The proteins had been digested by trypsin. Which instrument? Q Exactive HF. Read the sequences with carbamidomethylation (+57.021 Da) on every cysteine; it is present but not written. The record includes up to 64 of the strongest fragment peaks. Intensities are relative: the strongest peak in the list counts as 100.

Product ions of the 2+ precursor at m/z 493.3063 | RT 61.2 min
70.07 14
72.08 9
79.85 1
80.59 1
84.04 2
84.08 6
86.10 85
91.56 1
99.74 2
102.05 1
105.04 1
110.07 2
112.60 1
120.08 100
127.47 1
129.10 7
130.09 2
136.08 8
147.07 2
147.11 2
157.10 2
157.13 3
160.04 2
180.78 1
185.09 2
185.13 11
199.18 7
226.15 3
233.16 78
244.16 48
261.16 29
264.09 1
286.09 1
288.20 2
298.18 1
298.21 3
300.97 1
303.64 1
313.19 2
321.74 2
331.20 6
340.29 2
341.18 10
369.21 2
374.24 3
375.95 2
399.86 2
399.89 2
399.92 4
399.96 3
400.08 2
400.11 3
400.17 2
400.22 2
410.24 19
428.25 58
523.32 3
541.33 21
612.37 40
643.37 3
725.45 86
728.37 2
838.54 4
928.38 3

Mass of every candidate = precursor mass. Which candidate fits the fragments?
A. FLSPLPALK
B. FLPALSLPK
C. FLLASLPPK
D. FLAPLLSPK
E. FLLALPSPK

Selected: E, FLLALPSPK.

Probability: 0.99
Annotation:
P immonium	70.07
K-NH3 immonium	84.08
L/I immonium	86.10
F immonium	120.08
y1-H2O	129.10
y1-NH3	130.09
y1	147.11
int(PS-CO)	157.10
int(LA-CO)	157.13
int(PS)	185.09
int(LA)	185.13
y2-H2O	226.15
a2	233.16
y2	244.16
b2	261.16
y6-NH3^2	298.18
int(LLA)	298.21
y3-H2O	313.19
y3	331.20
int(ALPS)	369.21
b3	374.24
y4-H2O	410.24
y4	428.25
y5-H2O	523.32
y5	541.33
y6	612.37
y7	725.45
y8	838.54